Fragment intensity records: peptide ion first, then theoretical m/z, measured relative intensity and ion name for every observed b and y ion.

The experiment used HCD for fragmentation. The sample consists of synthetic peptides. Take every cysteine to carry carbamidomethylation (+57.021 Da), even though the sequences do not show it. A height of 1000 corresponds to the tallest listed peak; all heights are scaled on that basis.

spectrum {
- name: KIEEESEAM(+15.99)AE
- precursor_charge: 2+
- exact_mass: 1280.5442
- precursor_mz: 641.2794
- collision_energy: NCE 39
Mass,int,Ion
148.060,1000,y1
916.426,776,b8
219.098,762,y2
845.389,610,b7
629.314,170,b5
716.346,161,b6
371.229,124,b3
366.133,116,y3
1063.461,68,b9
500.271,58,b4
458.717,58,b8++
242.186,54,b2
423.198,25,b7++
}

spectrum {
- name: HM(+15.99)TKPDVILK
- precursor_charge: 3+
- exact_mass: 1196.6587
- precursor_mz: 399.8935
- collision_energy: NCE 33
Mass,int,Ion
147.113,1000,y1
413.200,555,b7++
260.197,502,y2
684.429,489,y6
342.718,343,y6++
285.102,313,b2
363.666,257,b6++
587.376,233,y5
373.281,225,y3
472.349,178,y4
469.742,108,b8++
514.244,106,b4
406.766,104,y7++
306.152,95,b5++
386.149,75,b3
825.392,70,b7
}

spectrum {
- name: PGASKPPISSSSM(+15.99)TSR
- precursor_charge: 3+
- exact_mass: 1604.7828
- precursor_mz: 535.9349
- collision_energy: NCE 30
Mass,int,Ion
754.872,1000,y15++
583.280,904,y11++
858.362,638,y8
374.721,564,b8++
318.179,444,b7++
155.081,389,b2
1165.552,357,y11
684.298,305,y6
771.330,275,y7
726.362,233,y14++
226.119,231,b3
441.246,190,b5
690.843,154,y13++
597.266,148,y5
269.653,144,b6++
418.237,134,b9++
647.327,118,y12++
175.119,113,y1
1068.499,112,y10
313.151,99,b4
363.199,75,y3
971.446,67,y9
299.137,59,y5++
}

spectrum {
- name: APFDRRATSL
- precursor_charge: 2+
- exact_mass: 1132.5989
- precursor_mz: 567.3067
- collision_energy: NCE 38
Mass,int,Ion
352.214,1000,y6++
501.759,316,b9++
169.097,278,b2
531.788,250,y9++
219.134,218,y2
372.201,195,b6++
431.193,175,b4
132.102,156,y1
547.320,98,y5
458.243,91,b8++
409.728,66,y7++
407.720,44,b7++
587.294,43,b5
483.262,36,y8++
316.166,31,b3
}

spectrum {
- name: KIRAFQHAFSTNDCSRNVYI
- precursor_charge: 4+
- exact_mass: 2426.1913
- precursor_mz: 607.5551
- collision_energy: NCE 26
Mass,int,Ion
711.685,1000,b18+++
678.662,558,b17+++
132.102,192,y1
766.039,188,b19+++
476.777,125,b8++
295.165,123,y2
550.312,69,b9++
758.886,48,b13++
1067.024,44,b18++
441.259,42,b7++
1017.490,39,b17++
767.039,34,y19+++
701.373,32,b12++
506.260,31,b13+++
593.828,29,b10++
751.410,29,y6
640.648,25,b16+++
644.352,16,b11++
881.510,8,b7
744.452,7,b6
911.440,6,y7
664.378,5,y5
467.918,5,b12+++
838.902,4,b14++
1026.467,4,y8
456.224,3,y7++
}

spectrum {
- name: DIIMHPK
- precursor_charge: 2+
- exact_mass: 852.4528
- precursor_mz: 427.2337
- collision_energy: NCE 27
Mass,int,Ion
625.349,1000,y5
512.265,319,y4
229.118,303,b2
244.166,292,y2
381.224,156,y3
313.178,130,y5++
342.202,47,b3
369.720,43,y6++
147.113,26,y1
610.302,18,b5
}

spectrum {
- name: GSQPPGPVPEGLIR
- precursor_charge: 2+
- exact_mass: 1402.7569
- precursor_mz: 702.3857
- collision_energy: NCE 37
Mass,int,Ion
566.330,1000,y11++
1034.599,652,y10
684.404,627,y6
937.547,321,y9
1131.652,296,y11
517.803,285,y10++
880.525,191,y8
458.309,133,y4
175.119,131,y1
440.766,51,y8++
273.119,41,b3
783.472,35,y7
288.203,29,y2
370.172,28,b4
145.061,23,b2
469.277,18,y9++
720.367,12,b8
}

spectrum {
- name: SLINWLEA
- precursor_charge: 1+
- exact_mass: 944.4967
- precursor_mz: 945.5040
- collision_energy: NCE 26
Mass,int,Ion
614.330,1000,b5
428.250,441,b4
727.414,352,b6
314.207,194,b3
201.123,175,b2
856.456,165,b7
518.261,162,y4
632.304,97,y5
332.182,71,y3
219.098,59,y2
745.388,36,y6
}

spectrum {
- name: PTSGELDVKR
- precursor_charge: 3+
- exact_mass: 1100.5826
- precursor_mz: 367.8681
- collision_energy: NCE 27
Mass,int,Ion
452.248,1000,y8++
201.645,965,y3++
517.309,816,y4
502.772,798,y9++
303.214,491,y2
630.393,480,y5
816.457,460,y7
402.282,455,y3
408.732,409,y7++
472.204,332,b5
315.700,292,y5++
175.119,290,y1
199.108,180,b2
700.315,160,b7
759.436,135,y6
903.489,105,y8
259.158,92,y4++
380.222,79,y6++
343.161,73,b4
585.288,64,b6
286.140,32,b3
}

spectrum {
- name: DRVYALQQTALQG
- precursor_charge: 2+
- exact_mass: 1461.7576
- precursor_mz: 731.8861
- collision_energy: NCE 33
Mass,int,Ion
718.388,1000,b6
846.447,977,b7
204.098,931,y2
1146.590,848,b10
605.304,600,b5
538.280,520,b9++
1259.674,459,b11
423.727,354,b7++
534.267,343,b4
317.182,332,y3
974.505,329,b8
1075.553,274,b9
487.756,212,b8++
359.698,179,b6++
371.204,136,b3
272.135,119,b2
573.799,93,b10++
489.267,36,y5
388.219,36,y4
617.325,31,y6
630.341,25,b11++
929.505,10,y9
745.384,10,y7
}

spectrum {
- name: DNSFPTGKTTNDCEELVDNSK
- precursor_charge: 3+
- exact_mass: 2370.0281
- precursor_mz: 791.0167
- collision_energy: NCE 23
Mass,int,Ion
954.436,1000,y17++
954.918,565,b17++
1027.970,136,y18++
317.109,103,b3
230.077,98,b2
1071.486,94,y19++
463.215,51,y4
905.910,43,y16++
804.410,41,y7
675.367,36,y6
562.283,34,y5
933.452,33,y8
855.386,31,y15++
1093.483,30,y9
348.188,26,y3
464.178,25,b4
848.841,19,b15++
1524.648,19,y13
234.145,16,y2
147.113,11,y1
}

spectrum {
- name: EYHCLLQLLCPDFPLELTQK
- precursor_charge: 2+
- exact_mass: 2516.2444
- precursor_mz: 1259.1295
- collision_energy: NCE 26
Mass,int,Ion
1187.631,1000,y10
1170.598,544,b9
1057.514,532,b8
1347.661,521,y11
816.371,511,b6
1330.628,505,b10
944.429,392,b7
828.483,381,y7
1460.745,314,y12
703.287,310,b5
376.219,296,y3
489.303,286,y4
975.551,281,y8
430.172,227,b3
590.203,174,b4
1573.829,169,y13
618.346,85,y5
1689.776,84,b13
1542.708,76,b12
1701.888,65,y14
1814.972,63,y15
1113.077,62,y18++
275.171,61,y2
147.113,54,y1
731.430,52,y6
}